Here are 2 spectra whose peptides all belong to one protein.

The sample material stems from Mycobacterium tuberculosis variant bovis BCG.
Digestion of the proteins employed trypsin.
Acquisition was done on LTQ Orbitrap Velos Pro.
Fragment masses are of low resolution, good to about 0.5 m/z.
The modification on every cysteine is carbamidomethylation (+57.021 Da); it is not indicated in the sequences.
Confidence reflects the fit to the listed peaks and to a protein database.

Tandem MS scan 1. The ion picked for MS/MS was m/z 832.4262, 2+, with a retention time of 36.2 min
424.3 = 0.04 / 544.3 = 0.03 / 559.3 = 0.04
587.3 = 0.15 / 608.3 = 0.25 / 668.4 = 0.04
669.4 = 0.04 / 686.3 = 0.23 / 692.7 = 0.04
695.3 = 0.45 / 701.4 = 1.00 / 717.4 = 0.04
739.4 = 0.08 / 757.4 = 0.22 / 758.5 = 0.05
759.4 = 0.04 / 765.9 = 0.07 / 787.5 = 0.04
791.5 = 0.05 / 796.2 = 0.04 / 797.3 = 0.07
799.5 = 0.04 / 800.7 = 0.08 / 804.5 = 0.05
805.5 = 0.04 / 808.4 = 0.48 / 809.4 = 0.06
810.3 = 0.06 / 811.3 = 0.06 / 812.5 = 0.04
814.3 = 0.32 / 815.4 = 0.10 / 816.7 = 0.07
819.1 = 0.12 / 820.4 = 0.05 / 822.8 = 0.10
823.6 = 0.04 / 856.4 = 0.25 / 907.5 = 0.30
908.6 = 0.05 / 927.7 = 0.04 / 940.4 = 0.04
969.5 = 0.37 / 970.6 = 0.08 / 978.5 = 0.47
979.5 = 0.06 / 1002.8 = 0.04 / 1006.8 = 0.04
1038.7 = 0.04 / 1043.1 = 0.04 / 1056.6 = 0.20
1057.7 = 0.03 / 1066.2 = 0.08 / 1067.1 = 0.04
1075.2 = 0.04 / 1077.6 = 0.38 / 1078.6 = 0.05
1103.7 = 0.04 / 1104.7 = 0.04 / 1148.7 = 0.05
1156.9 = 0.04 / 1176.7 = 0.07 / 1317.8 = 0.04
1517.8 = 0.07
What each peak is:
| m/z | ion |
|---|---|
| 608.3 | y(5) |
| 695.3 | y(6) +S |
| 808.4 | y(7) +I |
| 907.5 | y(8) +V |
| 978.5 | y(9) +A |
| 1077.6 | y(10) +V |
| 1176.7 | y(11) +V |
| 701.4 | y(13)++ +PQ |
| 587.3 | b(5) |
| 686.3 | b(6) +V |
| 757.4 | b(7) +A |
| 856.4 | b(8) +V |
| 969.5 | b(9) +I |
| 1056.6 | b(10) +S |
| 1317.8 | b(12) +NM[+15.9949] |
| 1517.8 | b(14) +AE |
| 668.4 | b(6)-H2O |
| 669.4 | b(6)-NH3 |
| 739.4 | b(7)-H2O |
| 1038.7 | b(10)-H2O |
| 559.3 | a(5) |
| 758.5 | b(7) isotope |
| 809.4 | y(7) isotope |
| 908.6 | y(8) isotope |
| 970.6 | b(9) isotope |
| 979.5 | y(9) isotope |
| 1057.7 | b(10) isotope |
| 1078.6 | y(10) isotope |
Candidates:
- DFPQVVAVISNM[+15.9949]AEK - 0.99

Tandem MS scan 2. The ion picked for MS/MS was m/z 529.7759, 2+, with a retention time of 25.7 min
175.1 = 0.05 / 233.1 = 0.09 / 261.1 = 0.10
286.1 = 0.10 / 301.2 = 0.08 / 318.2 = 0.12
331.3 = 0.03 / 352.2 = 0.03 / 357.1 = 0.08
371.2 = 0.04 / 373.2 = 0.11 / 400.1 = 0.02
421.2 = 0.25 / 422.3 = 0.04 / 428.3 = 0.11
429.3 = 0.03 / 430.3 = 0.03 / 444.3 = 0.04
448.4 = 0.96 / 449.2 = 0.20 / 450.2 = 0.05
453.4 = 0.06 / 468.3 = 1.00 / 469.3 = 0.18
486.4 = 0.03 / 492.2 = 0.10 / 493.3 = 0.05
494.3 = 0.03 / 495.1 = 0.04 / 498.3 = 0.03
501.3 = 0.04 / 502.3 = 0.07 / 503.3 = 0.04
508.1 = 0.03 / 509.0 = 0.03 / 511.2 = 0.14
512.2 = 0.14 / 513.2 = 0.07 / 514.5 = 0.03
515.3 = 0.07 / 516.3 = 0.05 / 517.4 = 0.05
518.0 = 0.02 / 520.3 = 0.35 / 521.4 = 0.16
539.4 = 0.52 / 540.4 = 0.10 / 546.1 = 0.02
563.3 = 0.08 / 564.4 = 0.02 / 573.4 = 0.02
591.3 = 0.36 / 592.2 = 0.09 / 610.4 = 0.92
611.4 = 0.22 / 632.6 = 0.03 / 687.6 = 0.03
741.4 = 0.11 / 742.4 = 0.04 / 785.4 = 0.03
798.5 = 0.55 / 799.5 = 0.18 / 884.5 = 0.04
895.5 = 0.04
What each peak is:
| m/z | ion |
|---|---|
| 175.1 | y(1) +R |
| 371.2 | y(3) +PV |
| 468.3 | y(4) +P |
| 539.4 | y(5) +A |
| 610.4 | y(6) +A |
| 741.4 | y(7) +M |
| 798.5 | y(8) +G |
| 895.5 | y(9) +P |
| 448.4 | y(9)++ |
| 261.1 | b(2) +YP |
| 318.2 | b(3) +G |
| 449.2 | b(4) +M |
| 520.3 | b(5) +A |
| 591.3 | b(6) +A |
| 785.4 | b(8) +PP |
| 884.5 | b(9) +V |
| 502.3 | b(5)-H2O |
| 233.1 | a(2) |
| 421.2 | a(4) |
| 563.3 | a(6) |
| 469.3 | y(4) isotope |
| 521.4 | b(5) isotope |
| 540.4 | y(5) isotope |
| 592.2 | b(6) isotope |
| 611.4 | y(6) isotope |
| 742.4 | y(7) isotope |
| 799.5 | y(8) isotope |
Candidates:
- YPGMAAPPVR - 0.99

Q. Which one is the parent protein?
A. ESX-3 secretion system protein EccC3 (eccC3, P9WNA9).

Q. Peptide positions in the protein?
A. DFPQVVAVISNMAEK (523-537), YPGMAAPPVR (1051-1060).

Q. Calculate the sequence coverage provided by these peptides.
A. 25 of the 1330 residues, or 2%.